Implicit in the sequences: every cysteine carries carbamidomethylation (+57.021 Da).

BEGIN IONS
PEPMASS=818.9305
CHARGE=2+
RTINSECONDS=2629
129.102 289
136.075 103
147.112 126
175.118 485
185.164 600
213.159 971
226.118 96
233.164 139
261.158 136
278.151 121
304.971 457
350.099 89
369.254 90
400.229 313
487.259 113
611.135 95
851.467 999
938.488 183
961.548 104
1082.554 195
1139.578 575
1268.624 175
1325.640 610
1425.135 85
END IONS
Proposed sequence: VLVGEGGSSPGPLSPQR
Confidence in the match: 0.99
Explained intensity: 73%
Cleavages seen: 9 of 16
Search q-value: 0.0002
Taxon: Mus musculus
Observed mass: 1635.846 Da
Order taken from the database: V1-L2, G7-S9, P10-L13, P15-Q16
What each peak is: 175.118: y1 | 400.229: y3 | 487.259: y4 | 851.467: y8 | 1082.554: y11 | 1139.578: y12 | 1268.624: y13 | 1325.640: y14 | 213.159: b2 | 369.254: b4 | 185.164: a2 | 226.118: PQ internal

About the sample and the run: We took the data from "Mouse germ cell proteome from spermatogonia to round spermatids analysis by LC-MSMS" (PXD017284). The sample was taken from Mus musculus. Sample details: material: male germ cells; fraction: fraction 3. Protease for the digest: trypsin. Fragmentation by HCD; spectra measured on Q Exactive HF.